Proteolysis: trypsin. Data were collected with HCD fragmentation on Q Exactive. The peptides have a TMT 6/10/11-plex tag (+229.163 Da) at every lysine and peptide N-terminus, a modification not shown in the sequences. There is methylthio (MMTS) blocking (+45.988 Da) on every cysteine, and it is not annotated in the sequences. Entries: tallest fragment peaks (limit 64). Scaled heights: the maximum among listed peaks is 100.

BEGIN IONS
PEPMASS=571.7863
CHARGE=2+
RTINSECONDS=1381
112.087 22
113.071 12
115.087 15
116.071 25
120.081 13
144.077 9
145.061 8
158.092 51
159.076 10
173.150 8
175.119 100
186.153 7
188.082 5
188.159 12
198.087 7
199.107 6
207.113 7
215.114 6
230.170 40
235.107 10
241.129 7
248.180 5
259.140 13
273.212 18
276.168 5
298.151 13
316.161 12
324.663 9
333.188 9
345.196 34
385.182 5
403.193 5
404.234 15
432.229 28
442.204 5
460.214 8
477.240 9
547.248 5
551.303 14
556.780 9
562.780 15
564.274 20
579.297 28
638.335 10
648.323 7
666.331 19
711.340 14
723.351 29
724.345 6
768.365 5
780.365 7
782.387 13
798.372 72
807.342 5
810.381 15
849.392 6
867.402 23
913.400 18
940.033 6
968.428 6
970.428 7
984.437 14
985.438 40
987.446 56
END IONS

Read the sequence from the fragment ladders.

With a charge of 2+, the precursor at m/z 571.7863 amounts to 1141.558 Da as a neutral molecule.

y series read C-terminus first; origin at water plus a proton (19.018):
y1 175.119: +156.101 = R
y2 276.168: +101.049 = T
y3 333.188: +57.020 = G
y5 477.240: +144.052 = possibly G + S (order not shown)
y6 564.274: +87.034 = S
y7 711.340: +147.066 = F
y8 798.372: +87.032 = S
MH+ exceeds the last y ion by 344.19, corresponding to D with the terminal +229.16

Take a proton (1.007) as the start and read the b series from the N-terminus:
b1 345.196: +344.189 = D with the terminal +229.16
b2 432.229: +87.033 = S
b3 579.297: +147.068 = F
b4 666.331: +87.034 = S
b5 723.351: +57.020 = G
b6 810.381: +87.030 = S
b7 867.402: +57.021 = G
Interval from the last b ion to the full peptide (MH+ less H2O): 257.15 = possibly R + T (order not shown)

DSFSGSGTR is the matched peptide, and its calculated mass is 1141.557 Da.

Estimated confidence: 0.99
Peak annotations: 112.087 is Imm-R-NH3; 120.081 is Imm-F; 145.061 is int SG; 158.092 is y1-NH3; 159.076 is int GT; 175.119 is y1; 207.113 is int SF-CO; 230.170 is tag ion; 235.107 is int SF; 259.140 is y2-NH3; 276.168 is y2; 316.161 is y3-NH3; 333.188 is y3; 345.196 is b1; 403.193 is y4-NH3; 404.234 is a2; 432.229 is b2; 460.214 is y5-NH3; 477.240 is y5; 547.248 is y6-NH3; 551.303 is a3; 562.780 is prec-H2O++; 564.274 is y6; 579.297 is b3; 638.335 is a4; 648.323 is b4-H2O; 666.331 is b4; 711.340 is y7; 723.351 is b5; 780.365 is y8-H2O; 782.387 is a6; 798.372 is y8; 810.381 is b6; 849.392 is b7-H2O; 867.402 is b7